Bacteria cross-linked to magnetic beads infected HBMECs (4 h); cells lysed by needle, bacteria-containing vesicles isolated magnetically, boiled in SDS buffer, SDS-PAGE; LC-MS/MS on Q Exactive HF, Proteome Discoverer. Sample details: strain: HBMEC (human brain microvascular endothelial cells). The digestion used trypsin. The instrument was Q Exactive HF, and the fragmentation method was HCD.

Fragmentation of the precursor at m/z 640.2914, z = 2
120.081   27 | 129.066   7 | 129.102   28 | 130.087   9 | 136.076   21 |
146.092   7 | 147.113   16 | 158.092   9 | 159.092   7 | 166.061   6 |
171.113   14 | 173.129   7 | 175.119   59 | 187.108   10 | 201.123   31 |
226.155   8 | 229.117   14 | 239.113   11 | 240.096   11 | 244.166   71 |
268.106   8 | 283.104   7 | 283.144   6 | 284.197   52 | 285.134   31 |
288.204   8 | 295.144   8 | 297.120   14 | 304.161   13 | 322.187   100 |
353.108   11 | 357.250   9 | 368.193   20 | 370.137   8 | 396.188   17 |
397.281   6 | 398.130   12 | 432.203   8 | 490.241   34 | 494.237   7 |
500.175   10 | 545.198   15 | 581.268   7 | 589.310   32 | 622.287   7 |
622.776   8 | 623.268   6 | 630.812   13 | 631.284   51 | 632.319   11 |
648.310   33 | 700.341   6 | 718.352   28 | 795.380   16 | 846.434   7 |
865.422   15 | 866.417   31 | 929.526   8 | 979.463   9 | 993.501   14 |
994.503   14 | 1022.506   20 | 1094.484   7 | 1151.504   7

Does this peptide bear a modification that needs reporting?
Nope.

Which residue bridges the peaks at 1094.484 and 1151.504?
Measured gap 57.020 versus residue mass 57.021: a match to glycine (G).

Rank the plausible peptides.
{"QGDNFEVWER": "99%"}

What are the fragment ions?
120.081 immonium F | 158.092 a2 | 159.092 immonium W | 175.119 y1 | 283.104 b3-H2O | 304.161 y2 | 398.130 b4-NH3 | 490.241 y3 | 545.198 b5-NH3 | 589.310 y4 | 631.284 parent-H2O++ | 700.341 y5-H2O | 718.352 y5 | 865.422 y6 | 979.463 y7 | 1094.484 y8 | 1151.504 y9

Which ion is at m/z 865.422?
m/z 865.422 is identified as y6, representing the last 6 residues (FEVWER), charge 1+.

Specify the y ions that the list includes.
y1, y2, y3, y4, y5, y6, y7, y8 and y9.